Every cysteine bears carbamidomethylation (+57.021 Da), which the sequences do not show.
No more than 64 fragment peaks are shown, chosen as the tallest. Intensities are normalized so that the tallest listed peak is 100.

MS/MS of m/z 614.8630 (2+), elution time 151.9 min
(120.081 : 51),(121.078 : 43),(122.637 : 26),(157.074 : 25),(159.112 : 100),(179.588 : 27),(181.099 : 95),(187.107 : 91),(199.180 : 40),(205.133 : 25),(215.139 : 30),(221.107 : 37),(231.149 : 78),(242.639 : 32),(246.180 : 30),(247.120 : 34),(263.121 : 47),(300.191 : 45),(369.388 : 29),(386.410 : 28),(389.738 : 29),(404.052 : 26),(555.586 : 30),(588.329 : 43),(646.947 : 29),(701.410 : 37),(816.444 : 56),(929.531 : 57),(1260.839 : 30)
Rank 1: SVLLDIGADVVK, 99%
Modified residues: none; Elemental formula: C55H97N13O18; Calculated monoisotopic mass: 1227.7075 Da; Intensity explained: 37%; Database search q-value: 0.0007; From protein: Thiamine phosphate synthase (LOC112291515, A0A7I4FCB2); Protein positions: 203-214; Species: Physcomitrium patens; Observed mass: 1227.711 Da; Order taken from the database: S1-V2, G7-V10, V11-K12
Ion assignments:
159.112 → a2
187.107 → b2
929.531 → y9
816.444 → y8
300.191 → b3
588.329 → y6
701.410 → y7
246.180 → y2

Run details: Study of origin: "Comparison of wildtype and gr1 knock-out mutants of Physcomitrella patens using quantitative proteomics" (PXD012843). The sample derives from Physcomitrium patens. Sample conditions: material: protonema; treatment: low light; mixed genotypes: wild type background (plastid roGFP2 sensor line) and gr1 knockout. Digest: trypsin. MS/MS on Q Exactive, fragmentation by HCD.